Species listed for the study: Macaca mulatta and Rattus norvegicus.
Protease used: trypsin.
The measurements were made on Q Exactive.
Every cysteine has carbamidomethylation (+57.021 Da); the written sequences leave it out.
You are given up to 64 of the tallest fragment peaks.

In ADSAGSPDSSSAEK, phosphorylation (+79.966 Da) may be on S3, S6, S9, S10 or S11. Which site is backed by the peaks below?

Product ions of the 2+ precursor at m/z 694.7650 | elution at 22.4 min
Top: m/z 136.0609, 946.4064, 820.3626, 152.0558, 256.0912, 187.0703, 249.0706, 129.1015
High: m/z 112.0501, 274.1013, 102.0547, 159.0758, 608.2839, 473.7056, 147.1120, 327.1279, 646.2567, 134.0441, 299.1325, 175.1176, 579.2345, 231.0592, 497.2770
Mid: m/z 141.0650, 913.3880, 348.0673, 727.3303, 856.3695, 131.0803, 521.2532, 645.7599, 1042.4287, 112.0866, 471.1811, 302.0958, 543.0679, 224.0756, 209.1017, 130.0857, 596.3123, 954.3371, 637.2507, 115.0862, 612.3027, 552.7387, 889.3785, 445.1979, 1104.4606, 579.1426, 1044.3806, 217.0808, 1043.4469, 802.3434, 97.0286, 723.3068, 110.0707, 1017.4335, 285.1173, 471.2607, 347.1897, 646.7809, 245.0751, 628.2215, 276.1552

ADSAGS[+79.9663]PDSSSAEK, with S6 as the site. S6 accounts for b3+ at 274.1013 and y10+ at 1044.3806, which S3 cannot do. Ion evidence (y6+ at 608.2839, y7+ at 723.3068 and y8+ at 820.3626) fits S6, not S9. The ion evidence from y5+ at 521.2532, y6+ at 608.2839 and y8+ at 820.3626 matches a modified S6 and not a modification on S10.

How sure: 0.99
Marked peaks: 102.0547 is E immonium, 129.1015 is y1-H2O+, 130.0857 is y1-NH3+, 147.1120 is y1+, 159.0758 is a2+, 187.0703 is b2+, 256.0912 is b3-H2O+, 274.1013 is b3+, 276.1552 is y2+, 327.1279 is b4-H2O+, 347.1897 is y3+, 445.1979 is y9-H3PO4++, 471.1811 is b6-H3PO4+, 473.7056 is y10-H3PO4++, 521.2532 is y5+, 552.7387 is y12-H3PO4++, 608.2839 is y6+, 723.3068 is y7+, 820.3626 is y8+, 889.3785 is y9-H3PO4+, 946.4064 is y10-H3PO4+, 1017.4335 is y11-H3PO4+, 1044.3806 is y10+